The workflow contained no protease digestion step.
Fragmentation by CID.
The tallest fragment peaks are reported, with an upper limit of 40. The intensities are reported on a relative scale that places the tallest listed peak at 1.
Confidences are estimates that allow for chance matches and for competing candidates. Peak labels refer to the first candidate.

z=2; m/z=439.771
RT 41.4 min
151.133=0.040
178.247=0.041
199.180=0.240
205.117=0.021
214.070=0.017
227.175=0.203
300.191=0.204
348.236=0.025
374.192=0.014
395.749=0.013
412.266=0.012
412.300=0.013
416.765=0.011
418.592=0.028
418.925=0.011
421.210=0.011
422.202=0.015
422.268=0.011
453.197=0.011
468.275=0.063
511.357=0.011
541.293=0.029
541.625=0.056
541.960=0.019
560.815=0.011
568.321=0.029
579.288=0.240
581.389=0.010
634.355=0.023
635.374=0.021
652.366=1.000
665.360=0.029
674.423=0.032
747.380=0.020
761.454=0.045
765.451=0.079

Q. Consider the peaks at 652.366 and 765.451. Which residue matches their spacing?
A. Taking the difference yields 113.085, in agreement with leucine or isoleucine (L/I), residue mass 113.084.

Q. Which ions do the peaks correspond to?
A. 205.117 = y2, 652.366 = y6, 765.451 = y7, 227.175 = b2, 511.357 = b5, 674.423 = b6, 761.454 = b7, 634.355 = y6-H2O, 199.180 = a2

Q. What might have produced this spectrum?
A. ILGKVYSV
Estimated probability: 99%